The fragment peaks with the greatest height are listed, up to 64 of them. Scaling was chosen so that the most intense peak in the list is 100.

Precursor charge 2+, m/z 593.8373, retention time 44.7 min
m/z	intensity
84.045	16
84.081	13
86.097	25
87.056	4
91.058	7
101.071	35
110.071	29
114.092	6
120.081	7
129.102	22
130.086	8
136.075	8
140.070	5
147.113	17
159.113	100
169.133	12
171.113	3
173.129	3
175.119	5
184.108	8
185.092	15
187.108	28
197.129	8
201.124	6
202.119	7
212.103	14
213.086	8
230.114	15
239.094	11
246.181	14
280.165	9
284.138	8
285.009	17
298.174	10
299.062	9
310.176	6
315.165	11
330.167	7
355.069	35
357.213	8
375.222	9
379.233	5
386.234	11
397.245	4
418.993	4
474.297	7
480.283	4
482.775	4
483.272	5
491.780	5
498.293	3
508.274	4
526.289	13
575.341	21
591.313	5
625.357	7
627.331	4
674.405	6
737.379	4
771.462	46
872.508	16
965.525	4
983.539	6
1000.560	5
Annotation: 84.045 (Imm-E-H2O), 84.081 (Imm-K-NH3), 101.071 (Imm-Q), 129.102 (y1-H2O), 130.086 (y1-NH3), 147.113 (y1), 159.113 (a2), 169.133 (internal-PV-CO), 173.129 (internal-VT-CO), 187.108 (b2), 197.129 (internal-PV), 201.124 (internal-VT), 202.119 (internal-QT-CO), 212.103 (internal-QT-H2O), 230.114 (internal-QT), 246.181 (y2), 280.165 (internal-TPV-H2O), 298.174 (internal-TPV), 315.165 (b3), 330.167 (internal-TVE), 357.213 (y3-H2O), 375.222 (y3), 386.234 (y7++), 397.245 (internal-PVTV), 474.297 (y4), 491.780 (y9-H2O++), 526.289 (internal-PVTVE), 575.341 (y5), 625.357 (internal-PVTVEV), 674.405 (y6), 771.462 (y7), 872.508 (y8), 983.539 (y9-NH3), 1000.560 (y9)
Top hit: SVQTPVTVEVK - confident, 99%
Modified residues: none | Formula: C52H91N13O18 | Theoretical neutral mass: 1185.6605 Da | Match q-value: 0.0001 | Protein match: Uncharacterized protein (DPMN_036581, A0A9D4RNZ0) | Residues: 51-61 | Organism: Dreissena polymorpha | Precursor neutral mass: 1185.660 Da | Order not fixed by the main ion series: S1-V2

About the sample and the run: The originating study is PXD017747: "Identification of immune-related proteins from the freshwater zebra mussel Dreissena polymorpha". organism=Dreissena polymorpha. Peptides were generated by digestion with trypsin. Mass spectrometer used: Q Exactive HF.